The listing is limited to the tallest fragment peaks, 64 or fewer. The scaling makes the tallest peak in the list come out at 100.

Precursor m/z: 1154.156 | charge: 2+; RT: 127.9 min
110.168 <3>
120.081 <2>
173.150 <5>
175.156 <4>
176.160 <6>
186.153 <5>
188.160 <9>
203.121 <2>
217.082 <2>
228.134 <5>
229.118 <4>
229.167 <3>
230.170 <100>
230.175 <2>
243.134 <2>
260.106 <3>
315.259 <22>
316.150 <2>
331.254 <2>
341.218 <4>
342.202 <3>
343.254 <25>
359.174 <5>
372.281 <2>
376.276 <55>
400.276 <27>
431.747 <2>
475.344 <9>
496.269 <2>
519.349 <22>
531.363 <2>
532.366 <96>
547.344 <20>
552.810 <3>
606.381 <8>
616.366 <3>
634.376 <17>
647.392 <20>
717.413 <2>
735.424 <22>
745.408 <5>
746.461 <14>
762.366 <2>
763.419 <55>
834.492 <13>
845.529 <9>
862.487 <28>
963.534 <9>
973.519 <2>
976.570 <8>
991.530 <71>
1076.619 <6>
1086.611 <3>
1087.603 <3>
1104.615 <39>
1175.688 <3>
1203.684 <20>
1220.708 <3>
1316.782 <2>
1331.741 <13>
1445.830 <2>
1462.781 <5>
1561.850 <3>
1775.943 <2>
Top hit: [TMT6plex]-LGFSEVELVQMVVDGVK[TMT6plex]
How sure: confident, 99%
Modifications: a TMT 6/10/11-plex tag on the N-terminus and a TMT 6/10/11-plex tag on K17
Formula: C99[13C]8H177N21[15N]2O30S
Calculated monoisotopic mass: 2306.2962 Da
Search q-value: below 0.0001
Protein's organism: Homo sapiens
What each peak is: imm. F (120.081), internal SE (217.082), internal VQ (228.134), internal EV (229.118), cleaved tag (230.170), internal EL (243.134), internal QM (260.106), a1 (315.259), internal SEV (316.150), internal LVQ (341.218), internal VEL (342.202), b1 (343.254), internal VQM (359.174), a2 (372.281), y1 (376.276), b2 (400.276), y2 (475.344), a3 (519.349), y3 (532.366), b3 (547.344), a4 (606.381), b4-H2O (616.366), b4 (634.376), y4 (647.392), a5 (735.424), b5-H2O (745.408), y5 (746.461), b5 (763.419), a6 (834.492), y6 (845.529), b6 (862.487), a7 (963.534), b7-H2O (973.519), y7 (976.570), b7 (991.530), a8 (1076.619), b8-H2O (1086.611), y8-NH3 (1087.603), b8 (1104.615), a9 (1175.688), b9 (1203.684), y10 (1316.782), b10 (1331.741), y11 (1445.830), b11 (1462.781), b12 (1561.850), b14 (1775.943)

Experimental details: Sample origin: Homo sapiens. Conditions of this sample: run type: fraction series; material: cells; fraction: 6. Digest: trypsin. These are HCD spectra acquired on Q Exactive HF.